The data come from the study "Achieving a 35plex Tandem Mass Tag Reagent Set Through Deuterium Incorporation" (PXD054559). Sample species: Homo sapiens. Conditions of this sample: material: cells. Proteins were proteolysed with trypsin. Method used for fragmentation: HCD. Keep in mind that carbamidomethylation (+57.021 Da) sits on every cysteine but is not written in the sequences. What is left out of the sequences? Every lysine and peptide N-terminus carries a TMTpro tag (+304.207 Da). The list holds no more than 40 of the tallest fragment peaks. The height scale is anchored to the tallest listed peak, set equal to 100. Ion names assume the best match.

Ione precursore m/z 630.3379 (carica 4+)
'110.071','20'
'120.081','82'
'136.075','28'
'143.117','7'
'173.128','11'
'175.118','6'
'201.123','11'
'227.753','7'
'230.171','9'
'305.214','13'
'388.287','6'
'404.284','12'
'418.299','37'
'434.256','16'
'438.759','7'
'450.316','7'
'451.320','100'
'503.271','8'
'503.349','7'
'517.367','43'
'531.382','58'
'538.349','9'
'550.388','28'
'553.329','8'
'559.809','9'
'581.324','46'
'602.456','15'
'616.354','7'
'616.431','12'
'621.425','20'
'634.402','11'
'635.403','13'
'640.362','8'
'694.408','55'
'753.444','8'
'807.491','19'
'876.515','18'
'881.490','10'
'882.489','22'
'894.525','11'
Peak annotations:
m/z 451.320: y1
m/z 120.081: imm F
m/z 694.408: b3
m/z 581.324: b2
m/z 550.388: y2
m/z 621.425: y3
m/z 807.491: b4
m/z 876.515: b5-H2O
m/z 434.256: b1
m/z 305.214: whole tag
m/z 894.525: b5
m/z 201.123: internal LS
m/z 173.128: internal LS-CO
m/z 553.329: a2
Ranked matches:
* EFLLSLDDSVDETEAVK [strong]
PTMs: only the fixed ones; Formula: C99[13C]14H182N20[15N]4O39; Calculated monoisotopic mass: 2517.3347 Da; Explained intensity: 53%; Bond coverage: 8 of 16; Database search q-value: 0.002; Protein: Serrate RNA effector molecule homolog (SRRT, Q9BXP5); Protein positions: 154-170; Organism: Homo sapiens; Precursor neutral mass: 2517.322 Da; Residues whose order the peaks leave open: L6-E14